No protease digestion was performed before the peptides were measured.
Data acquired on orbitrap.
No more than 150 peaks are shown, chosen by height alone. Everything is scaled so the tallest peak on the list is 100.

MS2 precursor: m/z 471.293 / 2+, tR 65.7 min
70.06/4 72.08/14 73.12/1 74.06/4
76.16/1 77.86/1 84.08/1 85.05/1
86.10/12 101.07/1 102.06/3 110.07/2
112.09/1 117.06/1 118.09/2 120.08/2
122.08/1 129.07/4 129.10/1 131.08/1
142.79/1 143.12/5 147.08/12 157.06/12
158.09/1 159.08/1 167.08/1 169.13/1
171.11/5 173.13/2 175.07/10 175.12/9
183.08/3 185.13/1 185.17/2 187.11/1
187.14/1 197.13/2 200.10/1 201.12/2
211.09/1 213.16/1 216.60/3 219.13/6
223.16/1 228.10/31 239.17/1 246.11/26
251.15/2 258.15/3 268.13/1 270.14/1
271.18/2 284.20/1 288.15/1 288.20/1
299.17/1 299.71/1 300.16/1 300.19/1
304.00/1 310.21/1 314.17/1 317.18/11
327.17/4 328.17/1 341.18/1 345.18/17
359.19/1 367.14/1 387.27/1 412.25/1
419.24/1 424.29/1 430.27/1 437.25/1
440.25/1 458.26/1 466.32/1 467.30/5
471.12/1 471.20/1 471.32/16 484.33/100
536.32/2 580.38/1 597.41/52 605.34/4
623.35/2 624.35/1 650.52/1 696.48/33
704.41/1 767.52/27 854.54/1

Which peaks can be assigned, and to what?
175.12,y1
288.20,y2
387.27,y3
484.33,y4
597.41,y5
696.48,y6
767.52,y7
854.54,y8
175.07,b2
246.11,b3
345.18,b4
458.26,b5
158.09,y1-NH3
271.18,y2-NH3
466.32,y4-H2O
467.30,y4-NH3
580.38,y5-NH3
157.06,b2-H2O
228.10,b3-H2O
327.17,b4-H2O
440.25,b5-H2O
147.08,a2
317.18,a4
430.27,a5
131.08,internal SA-CO
143.12,internal AV-CO
159.08,internal SA
169.13,internal PV-CO
171.11,internal AV
185.17,internal VI-CO
197.13,internal PV
213.16,internal VI
258.15,internal SAV
284.20,internal AVI
310.21,internal VIP
70.06,immonium P
72.08,immonium V
86.10,immonium L/I
112.09,immonium R-NH3
328.17,b4-H2O+i

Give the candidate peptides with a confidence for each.
SSAVIPVLR (secure, 99%)

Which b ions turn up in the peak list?
b2, b3, b4 and b5.

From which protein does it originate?
Nucleolar pre-ribosomal-associated protein 1 (URB1, O60287), residues 1291 to 1299.

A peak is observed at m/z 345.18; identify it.
The annotation at m/z 345.18 is b4, which stands for the first 4 residues (SSAV), charge 1+.